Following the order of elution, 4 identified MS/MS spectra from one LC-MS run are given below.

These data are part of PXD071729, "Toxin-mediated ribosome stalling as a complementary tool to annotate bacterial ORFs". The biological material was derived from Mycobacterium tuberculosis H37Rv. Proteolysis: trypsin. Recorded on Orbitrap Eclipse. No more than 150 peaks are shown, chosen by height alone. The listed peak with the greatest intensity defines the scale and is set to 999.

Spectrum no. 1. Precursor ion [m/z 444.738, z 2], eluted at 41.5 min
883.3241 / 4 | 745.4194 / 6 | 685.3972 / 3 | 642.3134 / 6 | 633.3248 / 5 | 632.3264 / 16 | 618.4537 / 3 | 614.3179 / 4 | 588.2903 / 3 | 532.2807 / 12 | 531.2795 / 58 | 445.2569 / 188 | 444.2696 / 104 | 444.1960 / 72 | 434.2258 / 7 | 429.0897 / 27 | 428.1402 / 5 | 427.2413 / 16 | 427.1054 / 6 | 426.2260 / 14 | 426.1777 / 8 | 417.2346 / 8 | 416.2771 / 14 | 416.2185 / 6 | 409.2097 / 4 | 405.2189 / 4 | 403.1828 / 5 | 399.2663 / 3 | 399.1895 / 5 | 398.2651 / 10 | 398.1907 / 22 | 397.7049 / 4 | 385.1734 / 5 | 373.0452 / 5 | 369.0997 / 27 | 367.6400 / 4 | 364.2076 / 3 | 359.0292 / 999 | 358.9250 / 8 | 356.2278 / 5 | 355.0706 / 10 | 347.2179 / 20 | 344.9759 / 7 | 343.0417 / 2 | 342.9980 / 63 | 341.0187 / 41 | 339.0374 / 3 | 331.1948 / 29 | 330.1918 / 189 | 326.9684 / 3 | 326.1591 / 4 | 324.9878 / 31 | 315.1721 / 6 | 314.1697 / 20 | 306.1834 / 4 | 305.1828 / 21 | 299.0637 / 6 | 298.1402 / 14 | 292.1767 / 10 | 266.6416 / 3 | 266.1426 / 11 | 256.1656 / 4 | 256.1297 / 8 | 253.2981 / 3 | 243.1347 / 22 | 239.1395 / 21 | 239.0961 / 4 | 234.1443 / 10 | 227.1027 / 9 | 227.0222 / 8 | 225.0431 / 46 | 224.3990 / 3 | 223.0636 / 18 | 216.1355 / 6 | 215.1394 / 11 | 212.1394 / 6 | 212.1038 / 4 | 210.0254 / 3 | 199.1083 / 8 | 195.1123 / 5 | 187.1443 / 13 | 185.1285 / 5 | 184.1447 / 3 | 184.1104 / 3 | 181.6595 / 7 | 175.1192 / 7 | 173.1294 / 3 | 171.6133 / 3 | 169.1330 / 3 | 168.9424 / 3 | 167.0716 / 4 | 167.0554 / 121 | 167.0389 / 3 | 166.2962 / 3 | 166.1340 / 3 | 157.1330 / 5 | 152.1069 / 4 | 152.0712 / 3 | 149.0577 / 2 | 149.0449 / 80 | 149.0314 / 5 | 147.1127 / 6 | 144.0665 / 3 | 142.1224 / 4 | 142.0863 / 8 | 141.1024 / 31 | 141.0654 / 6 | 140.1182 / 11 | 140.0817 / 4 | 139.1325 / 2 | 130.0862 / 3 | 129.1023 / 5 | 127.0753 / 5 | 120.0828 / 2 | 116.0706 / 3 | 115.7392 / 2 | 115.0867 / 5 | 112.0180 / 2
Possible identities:
  [Acetyl]-TLTPEASK (90%)
Elemental formula: C38H65N9O15
Fragment ions: y1 at 147.1127; y2 at 234.1443; y3 at 305.1828; y4 at 434.2258; y5 at 531.2795; y5++ at 266.1426; y6 at 632.3264; y7 at 745.4194; b1 at 144.0665; y1-H2O at 129.1023; y1-NH3 at 130.0862; y2-H2O at 216.1355; y4-H2O at 416.2185; y6-H2O at 614.3179; y7-H2O++ at 364.2076; b2-H2O at 239.1395; a1 at 116.0706; y5++ iso1 at 266.6416; y3 iso1 at 306.1834; y5 iso1 at 532.2807; y6 iso1 at 633.3248

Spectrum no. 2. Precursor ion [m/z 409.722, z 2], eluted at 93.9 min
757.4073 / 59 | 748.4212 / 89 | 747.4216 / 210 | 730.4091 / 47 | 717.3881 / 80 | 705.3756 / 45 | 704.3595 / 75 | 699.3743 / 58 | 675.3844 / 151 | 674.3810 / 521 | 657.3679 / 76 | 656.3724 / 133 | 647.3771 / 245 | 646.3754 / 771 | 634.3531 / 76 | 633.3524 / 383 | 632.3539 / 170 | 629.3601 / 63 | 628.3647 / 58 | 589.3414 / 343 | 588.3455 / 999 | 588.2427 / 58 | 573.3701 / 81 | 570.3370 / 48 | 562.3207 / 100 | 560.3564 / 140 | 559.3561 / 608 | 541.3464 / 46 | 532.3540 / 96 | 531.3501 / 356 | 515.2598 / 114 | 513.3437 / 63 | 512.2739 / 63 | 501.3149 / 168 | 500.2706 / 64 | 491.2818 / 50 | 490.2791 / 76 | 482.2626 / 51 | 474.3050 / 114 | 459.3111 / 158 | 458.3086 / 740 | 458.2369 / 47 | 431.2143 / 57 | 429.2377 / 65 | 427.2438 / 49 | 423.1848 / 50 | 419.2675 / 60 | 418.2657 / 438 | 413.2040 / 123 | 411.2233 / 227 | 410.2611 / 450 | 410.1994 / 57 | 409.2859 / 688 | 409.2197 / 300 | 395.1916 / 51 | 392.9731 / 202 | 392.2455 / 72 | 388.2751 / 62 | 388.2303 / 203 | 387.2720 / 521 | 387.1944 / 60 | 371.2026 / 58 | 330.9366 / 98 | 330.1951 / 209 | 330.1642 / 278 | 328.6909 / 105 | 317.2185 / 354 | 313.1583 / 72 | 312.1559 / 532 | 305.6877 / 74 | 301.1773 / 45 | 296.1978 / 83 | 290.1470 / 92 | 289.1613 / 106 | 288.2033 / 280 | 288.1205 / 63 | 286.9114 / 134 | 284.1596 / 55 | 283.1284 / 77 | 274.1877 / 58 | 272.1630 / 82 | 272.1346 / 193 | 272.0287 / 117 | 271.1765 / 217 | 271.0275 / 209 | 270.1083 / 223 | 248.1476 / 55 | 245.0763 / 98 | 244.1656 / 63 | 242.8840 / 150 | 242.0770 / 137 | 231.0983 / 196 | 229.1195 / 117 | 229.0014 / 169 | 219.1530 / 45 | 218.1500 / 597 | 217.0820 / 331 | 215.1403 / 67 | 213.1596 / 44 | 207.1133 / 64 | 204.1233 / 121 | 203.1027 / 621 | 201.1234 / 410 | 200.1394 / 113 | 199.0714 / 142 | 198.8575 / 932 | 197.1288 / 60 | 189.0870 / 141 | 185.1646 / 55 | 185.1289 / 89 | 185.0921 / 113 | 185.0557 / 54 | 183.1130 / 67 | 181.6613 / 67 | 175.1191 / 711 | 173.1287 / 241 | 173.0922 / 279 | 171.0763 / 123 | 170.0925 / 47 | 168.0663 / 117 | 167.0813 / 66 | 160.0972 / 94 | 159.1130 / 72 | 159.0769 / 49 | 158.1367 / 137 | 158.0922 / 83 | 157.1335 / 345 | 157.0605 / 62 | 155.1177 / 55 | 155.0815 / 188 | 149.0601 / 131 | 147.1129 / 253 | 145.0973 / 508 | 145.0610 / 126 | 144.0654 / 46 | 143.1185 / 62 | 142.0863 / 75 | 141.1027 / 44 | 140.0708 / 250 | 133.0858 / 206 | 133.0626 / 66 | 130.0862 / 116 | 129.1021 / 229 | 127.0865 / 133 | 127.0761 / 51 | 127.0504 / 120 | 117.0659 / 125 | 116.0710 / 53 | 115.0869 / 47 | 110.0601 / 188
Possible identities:
  GSDTAVIR (99%)
Elemental formula: C33H59N11O13
Fragment ions: y1 at 175.1191; y2 at 288.2033; y3 at 387.2720; y4 at 458.3086; y5 at 559.3561; y6 at 674.3810; b2 at 145.0610; y1-NH3 at 158.0922; y2-NH3 at 271.1765; y5-H2O at 541.3464; y6-H2O at 656.3724; y6-H2O++ at 328.6909; b2-H2O at 127.0504; b3-H2O at 242.0770; a2 at 117.0659; TAV internal at 272.1630; y3 iso1 at 388.2751; y4 iso1 at 459.3111; y5 iso1 at 560.3564; y6 iso1 at 675.3844
Probably mixed in: ATDLTVAK (2+, m/z 409.73): y1 at 147.1129; b2 at 173.0922; y2 at 218.1500; b3 at 288.1205; y3 at 317.2185; y4 at 418.2657; y5 at 531.3501; y6 at 646.3754; y7 at 747.4216

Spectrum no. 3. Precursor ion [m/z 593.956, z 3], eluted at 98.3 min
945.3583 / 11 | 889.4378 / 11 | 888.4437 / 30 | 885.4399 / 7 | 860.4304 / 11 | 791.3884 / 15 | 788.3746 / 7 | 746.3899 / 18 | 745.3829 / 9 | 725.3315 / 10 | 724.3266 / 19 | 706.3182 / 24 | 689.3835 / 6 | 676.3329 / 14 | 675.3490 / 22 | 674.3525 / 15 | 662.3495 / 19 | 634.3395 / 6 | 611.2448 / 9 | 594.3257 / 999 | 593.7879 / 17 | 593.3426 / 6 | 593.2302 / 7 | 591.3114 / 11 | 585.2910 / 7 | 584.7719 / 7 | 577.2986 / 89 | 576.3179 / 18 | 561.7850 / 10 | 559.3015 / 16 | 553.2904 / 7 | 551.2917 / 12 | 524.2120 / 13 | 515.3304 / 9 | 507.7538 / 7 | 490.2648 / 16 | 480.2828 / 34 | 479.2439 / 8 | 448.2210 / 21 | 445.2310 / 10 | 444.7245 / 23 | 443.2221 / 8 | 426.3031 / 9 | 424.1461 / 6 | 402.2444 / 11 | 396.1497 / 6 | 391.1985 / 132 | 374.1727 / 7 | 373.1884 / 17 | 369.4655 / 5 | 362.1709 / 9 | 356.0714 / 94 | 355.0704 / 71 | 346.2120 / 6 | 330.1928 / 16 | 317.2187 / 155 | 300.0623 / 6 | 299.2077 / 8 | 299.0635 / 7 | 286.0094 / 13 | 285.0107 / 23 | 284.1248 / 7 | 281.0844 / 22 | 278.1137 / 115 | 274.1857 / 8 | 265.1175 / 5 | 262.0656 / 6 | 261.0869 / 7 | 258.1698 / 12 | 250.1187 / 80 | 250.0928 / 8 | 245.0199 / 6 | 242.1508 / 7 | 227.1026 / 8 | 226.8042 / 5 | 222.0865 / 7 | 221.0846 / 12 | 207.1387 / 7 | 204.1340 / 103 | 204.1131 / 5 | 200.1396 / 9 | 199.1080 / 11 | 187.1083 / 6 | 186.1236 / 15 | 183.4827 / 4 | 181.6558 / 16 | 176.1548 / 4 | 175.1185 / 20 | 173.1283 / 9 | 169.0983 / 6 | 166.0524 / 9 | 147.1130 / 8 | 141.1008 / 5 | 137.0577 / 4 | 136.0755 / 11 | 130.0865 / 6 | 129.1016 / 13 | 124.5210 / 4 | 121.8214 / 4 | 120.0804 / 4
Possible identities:
  [Acetyl]-SEHQSLPAPEASTEVR (90%)
Elemental formula: C74H118N22O29
Fragment ions: y1 at 175.1185; y2 at 274.1857; y5 at 591.3114; y6 at 662.3495; y7 at 791.3884; y8 at 888.4437; y8++ at 444.7245; b3 at 396.1497; b4 at 524.2120; b5 at 611.2448; b6 at 724.3266; y11-H2O++ at 576.3179; b6-H2O at 706.3182; b6 iso1 at 725.3315

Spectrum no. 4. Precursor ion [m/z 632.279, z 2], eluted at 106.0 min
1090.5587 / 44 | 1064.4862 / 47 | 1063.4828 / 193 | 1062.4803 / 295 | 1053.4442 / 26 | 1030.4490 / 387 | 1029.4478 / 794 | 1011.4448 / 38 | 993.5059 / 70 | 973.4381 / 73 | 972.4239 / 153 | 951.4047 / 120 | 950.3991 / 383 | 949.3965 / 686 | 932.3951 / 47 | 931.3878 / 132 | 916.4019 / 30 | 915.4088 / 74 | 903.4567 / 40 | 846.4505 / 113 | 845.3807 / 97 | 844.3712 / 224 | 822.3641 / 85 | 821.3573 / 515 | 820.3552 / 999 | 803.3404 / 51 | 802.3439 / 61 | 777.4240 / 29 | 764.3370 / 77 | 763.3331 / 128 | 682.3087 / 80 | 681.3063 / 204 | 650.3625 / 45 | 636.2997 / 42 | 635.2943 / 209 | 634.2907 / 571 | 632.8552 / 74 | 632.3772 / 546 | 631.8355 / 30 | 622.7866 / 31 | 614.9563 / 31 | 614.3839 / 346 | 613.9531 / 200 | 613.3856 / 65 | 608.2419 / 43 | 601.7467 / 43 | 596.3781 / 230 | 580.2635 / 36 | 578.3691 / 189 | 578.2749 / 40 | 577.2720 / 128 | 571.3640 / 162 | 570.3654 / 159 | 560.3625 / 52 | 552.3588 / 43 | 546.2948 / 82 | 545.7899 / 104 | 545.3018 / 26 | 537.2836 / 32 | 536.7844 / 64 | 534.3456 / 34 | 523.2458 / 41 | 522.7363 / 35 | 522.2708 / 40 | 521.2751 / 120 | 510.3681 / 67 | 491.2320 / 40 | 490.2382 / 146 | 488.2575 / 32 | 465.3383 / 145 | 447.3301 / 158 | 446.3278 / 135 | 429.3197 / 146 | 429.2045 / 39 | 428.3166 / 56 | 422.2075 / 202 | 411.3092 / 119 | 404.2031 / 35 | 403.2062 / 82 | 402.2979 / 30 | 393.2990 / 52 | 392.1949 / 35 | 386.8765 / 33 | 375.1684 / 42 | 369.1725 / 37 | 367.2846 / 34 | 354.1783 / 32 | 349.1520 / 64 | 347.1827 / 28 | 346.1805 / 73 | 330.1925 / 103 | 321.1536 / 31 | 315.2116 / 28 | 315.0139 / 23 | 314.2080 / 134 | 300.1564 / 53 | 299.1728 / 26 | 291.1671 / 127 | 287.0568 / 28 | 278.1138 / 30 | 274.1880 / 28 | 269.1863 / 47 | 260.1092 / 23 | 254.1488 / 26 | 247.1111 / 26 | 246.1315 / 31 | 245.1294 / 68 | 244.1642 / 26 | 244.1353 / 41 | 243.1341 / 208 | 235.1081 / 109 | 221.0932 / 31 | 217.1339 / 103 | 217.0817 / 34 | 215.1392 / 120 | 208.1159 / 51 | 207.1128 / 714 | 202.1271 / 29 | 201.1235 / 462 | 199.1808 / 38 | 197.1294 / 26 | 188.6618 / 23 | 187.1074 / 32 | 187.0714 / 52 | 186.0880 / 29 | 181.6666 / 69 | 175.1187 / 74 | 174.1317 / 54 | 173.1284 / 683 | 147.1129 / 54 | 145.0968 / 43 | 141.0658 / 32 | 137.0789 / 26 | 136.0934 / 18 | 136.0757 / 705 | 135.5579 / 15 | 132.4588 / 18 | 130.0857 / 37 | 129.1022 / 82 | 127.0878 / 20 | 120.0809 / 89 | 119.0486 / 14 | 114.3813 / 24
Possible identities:
  AYGGAYC[Carbamidomethyl]VMGSK (99%)
Elemental formula: C54H82N14O17S2
Fragment ions: y1 at 147.1129; y3 at 291.1671; y4 at 422.2075; y5 at 521.2751; y6 at 681.3063; y7 at 844.3712; y8 at 915.4088; y9 at 972.4239; y10 at 1029.4478; b2 at 235.1081; b4 at 349.1520; y1-H2O at 129.1022; y1-NH3 at 130.0857; y10-H2O at 1011.4448; a2 at 207.1128; a4 at 321.1536; GGA internal at 186.0880; YGG internal at 278.1138; VMGS internal at 375.1684; Imm-Y at 136.0757; Imm-Y iso1 at 137.0789; a2 iso1 at 208.1159; y6 iso1 at 682.3087; y7 iso1 at 845.3807; y10 iso1 at 1030.4490
Probably mixed in: SLLEGEGSSGGGGR (2+, m/z 631.80): y1 at 175.1187; b2 at 201.1235; b3 at 314.2080; y5 at 403.2062; y6 at 490.2382; y7 at 577.2720; y8 at 634.2907; y9 at 763.3331; y10 at 820.3552; y11 at 949.3965; y12 at 1062.4803